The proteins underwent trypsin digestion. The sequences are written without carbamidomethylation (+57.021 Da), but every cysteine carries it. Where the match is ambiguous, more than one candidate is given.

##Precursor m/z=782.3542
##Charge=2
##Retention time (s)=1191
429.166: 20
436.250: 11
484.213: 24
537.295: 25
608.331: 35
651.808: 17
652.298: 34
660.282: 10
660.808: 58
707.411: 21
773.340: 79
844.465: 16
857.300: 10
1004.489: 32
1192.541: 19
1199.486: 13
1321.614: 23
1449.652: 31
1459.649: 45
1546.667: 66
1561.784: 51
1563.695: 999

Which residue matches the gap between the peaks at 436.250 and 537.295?
The difference is 101.045, which corresponds to threonine (T), residue mass 101.048.

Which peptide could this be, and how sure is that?
NEQGMCHVATAFAK
Posterior probability: 0.99

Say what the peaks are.
429.166: b4, 436.250: y4, 537.295: y5, 608.331: y6, 651.808: y12-H2O++, 652.298: y12-NH3++, 660.808: y12++, 707.411: y7, 773.340: precursor-H2O++, 844.465: y8, 857.300: b7, 1004.489: y9, 1192.541: y11, 1199.486: b11, 1449.652: y13, 1563.695: precursor

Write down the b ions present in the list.
b4, b7 and b11.

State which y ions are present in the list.
y4, y5, y6, y7, y8, y9, y11, y12 and y13.

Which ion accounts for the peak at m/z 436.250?
It is y4 at m/z 436.250: the last 4 residues (AFAK), charge 1+.

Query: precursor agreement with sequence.
Using the theoretical m/z of 782.3558, one obtains an error of -2.0 ppm.